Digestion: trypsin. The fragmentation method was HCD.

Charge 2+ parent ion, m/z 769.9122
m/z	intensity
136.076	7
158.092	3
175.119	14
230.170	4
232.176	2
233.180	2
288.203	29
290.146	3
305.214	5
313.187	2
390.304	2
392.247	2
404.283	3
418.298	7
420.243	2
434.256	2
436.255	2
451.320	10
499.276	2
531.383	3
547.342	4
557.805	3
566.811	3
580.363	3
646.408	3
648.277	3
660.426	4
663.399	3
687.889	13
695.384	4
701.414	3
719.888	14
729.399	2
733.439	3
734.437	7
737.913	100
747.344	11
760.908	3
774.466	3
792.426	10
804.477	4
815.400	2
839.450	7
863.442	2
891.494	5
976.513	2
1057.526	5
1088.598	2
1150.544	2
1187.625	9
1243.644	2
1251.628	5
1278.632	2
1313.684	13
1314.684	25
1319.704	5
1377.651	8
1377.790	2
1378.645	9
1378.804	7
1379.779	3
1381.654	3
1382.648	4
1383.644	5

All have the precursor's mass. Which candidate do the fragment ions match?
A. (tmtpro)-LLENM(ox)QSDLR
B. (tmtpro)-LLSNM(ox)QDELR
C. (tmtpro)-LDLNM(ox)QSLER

A; (tmtpro)-LLENM(ox)QSDLR.

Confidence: 0.99
Fragment assignments: 158.092 y1-NH3, 175.119 y1, 288.203 y2, 305.214 tag ion, 390.304 a1, 418.298 b1, 531.383 b2, 660.426 b3, 737.913 parent-CH4SO^2+, 747.344 y6-H2O, 760.908 parent-H2O^2+, 774.466 b4, 815.400 y7-CH4SO, 1057.526 y9-CH4SO, 1187.625 b8-CH4SO, 1251.628 b8